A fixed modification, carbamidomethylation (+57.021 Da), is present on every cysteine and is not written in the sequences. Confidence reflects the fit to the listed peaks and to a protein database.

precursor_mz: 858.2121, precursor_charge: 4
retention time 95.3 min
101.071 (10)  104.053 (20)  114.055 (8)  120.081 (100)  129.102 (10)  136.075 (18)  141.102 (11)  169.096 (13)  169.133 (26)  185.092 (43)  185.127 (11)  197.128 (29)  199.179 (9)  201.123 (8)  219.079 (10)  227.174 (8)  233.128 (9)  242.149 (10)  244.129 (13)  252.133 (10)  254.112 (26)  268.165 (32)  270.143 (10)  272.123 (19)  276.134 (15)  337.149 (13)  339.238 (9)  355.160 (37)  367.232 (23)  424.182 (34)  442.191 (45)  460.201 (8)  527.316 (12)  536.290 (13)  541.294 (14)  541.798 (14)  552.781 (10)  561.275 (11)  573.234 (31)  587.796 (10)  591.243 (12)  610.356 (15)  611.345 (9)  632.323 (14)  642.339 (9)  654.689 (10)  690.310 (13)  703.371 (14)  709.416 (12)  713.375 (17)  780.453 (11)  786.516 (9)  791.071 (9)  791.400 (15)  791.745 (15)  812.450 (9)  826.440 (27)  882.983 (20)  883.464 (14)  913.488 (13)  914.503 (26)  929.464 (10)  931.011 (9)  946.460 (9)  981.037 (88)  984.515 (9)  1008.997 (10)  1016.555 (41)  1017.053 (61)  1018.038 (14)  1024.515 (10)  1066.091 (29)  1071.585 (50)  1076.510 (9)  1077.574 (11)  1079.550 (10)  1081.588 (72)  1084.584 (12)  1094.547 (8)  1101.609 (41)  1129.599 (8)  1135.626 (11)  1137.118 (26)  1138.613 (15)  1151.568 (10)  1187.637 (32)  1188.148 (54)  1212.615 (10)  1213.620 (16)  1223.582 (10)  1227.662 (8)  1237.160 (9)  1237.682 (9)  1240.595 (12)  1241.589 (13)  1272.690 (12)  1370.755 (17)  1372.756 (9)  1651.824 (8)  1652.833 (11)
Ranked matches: {"(ac)-AASTSMVPVAVTAAVAPVLSINSDFSDLREIKK": "secure, 99%"}
Theoretical neutral mass: 3428.8225 Da; Precursor error: -0.9 ppm; Bond coverage: 16 of 32; Protein match: Cell division cycle protein 23 homolog (CDC23, Q9UJX2); Position in protein: 2-34; Taxon: Homo sapiens; Neutral mass: 3428.819 Da
Ions assigned: 104.053 (imm. M) | 114.055 (b1) | 120.081 (imm. F) | 129.102 (y1-H2O) | 185.092 (b2) | 242.149 (internal-AAV) | 244.129 (a3) | 254.112 (b3-H2O) | 268.165 (internal-PVA) | 272.123 (b3) | 355.160 (b4-H2O) | 367.232 (internal-VPVA) | 442.191 (b5-H2O) | 460.201 (b5) | 573.234 (b6-H2O) | 591.243 (b6) | 690.310 (b7) | 786.516 (y6) | 826.440 (y14^2+) | 882.983 (y15^2+) | 981.037 (y17^2+) | 1016.555 (y18^2+) | 1017.053 (y18^2+ isotope) | 1066.091 (y19^2+) | 1101.609 (y20^2+) | 1137.118 (y21^2+) | 1187.637 (y22^2+) | 1188.148 (y22^2+ isotope) | 1272.690 (y24^2+) | 1370.755 (y26^2+)

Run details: organism=Homo sapiens. Sample details: extract: whole proteome; method: triplex SILAC (light/medium/heavy), basic reversed-phase fractionation, Q Exactive; silac mix: light lenalidomide 1 uM, medium lenalidomide 10 uM, heavy DMSO; fraction: 06. Digestion: trypsin. The data were collected using HCD fragmentation.